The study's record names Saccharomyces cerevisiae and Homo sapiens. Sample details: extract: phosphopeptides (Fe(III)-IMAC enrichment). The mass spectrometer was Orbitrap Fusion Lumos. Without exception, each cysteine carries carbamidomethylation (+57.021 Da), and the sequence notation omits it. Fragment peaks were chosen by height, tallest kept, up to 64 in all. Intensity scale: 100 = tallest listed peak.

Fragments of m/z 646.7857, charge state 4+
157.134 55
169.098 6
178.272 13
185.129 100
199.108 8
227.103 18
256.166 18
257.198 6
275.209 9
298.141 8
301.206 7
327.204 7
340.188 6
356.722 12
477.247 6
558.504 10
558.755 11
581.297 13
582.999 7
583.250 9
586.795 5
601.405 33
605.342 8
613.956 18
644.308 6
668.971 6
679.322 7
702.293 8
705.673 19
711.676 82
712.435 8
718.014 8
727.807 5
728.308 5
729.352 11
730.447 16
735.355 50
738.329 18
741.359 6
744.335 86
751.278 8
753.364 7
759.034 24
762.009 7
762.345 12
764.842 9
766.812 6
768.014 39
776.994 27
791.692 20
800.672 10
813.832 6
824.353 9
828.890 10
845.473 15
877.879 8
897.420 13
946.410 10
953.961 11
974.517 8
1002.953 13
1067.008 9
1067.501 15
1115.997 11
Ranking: {"IAAPELHKGDS[Phospho]DS[Phospho]EEDEPTKKK": "very high"}
Modifications: phosphorylation on S11 and phosphorylation on S13
Formula: C102H168N28O46P2
Precursor error: -0.2 ppm
Backbone bonds with an ion: 8 of 21
Precursor neutral mass: 2583.114 Da
Interpreted peaks:
157.134 55 a2
169.098 6 ?
178.272 13 ?
185.129 100 b2
199.108 8 ?
227.103 18 ?
256.166 18 b3
257.198 6 y2-H2O
275.209 9 y2
298.141 8 int(APE)
301.206 7 y5 2+
327.204 7 int(PTK)
340.188 6 int(PEL)
356.722 12 y6-H2O 2+
477.247 6 int(PELH)
558.504 10 ?
558.755 11 ?
581.297 13 ?
582.999 7 y19 4+
583.250 9 y19 4+ M+1
586.795 5 y10-H3PO4 2+
601.405 33 y5
605.342 8 int(PELHK)
613.956 18 ?
644.308 6 y11-H3PO4 2+
668.971 6 ?
679.322 7 ?
702.293 8 ?
705.673 19 ?
711.676 82 ?
712.435 8 y6-H2O
718.014 8 ?
727.807 5 y12-H3PO4 2+
728.308 5 y12-H3PO4 2+ M+1
729.352 11 ?
730.447 16 y6
735.355 50 ?
738.329 18 ?
741.359 6 ?
744.335 86 ?
751.278 8 ?
753.364 7 ?
759.034 24 ?
762.009 7 ?
762.345 12 ?
764.842 9 ?
766.812 6 ?
768.014 39 ?
776.994 27 y19 3+
791.692 20 ?
800.672 10 y20 3+
813.832 6 y14-H3PO4 2+
824.353 9 y21 3+
828.890 10 ?
845.473 15 y7
877.879 8 y15-H3PO4 2+
897.420 13 ?
946.410 10 y16-H3PO4 2+
953.961 11 ?
974.517 8 y8
1002.953 13 y17-H3PO4 2+
1067.008 9 ?
1067.501 15 ?
1115.997 11 y19-H3PO4 2+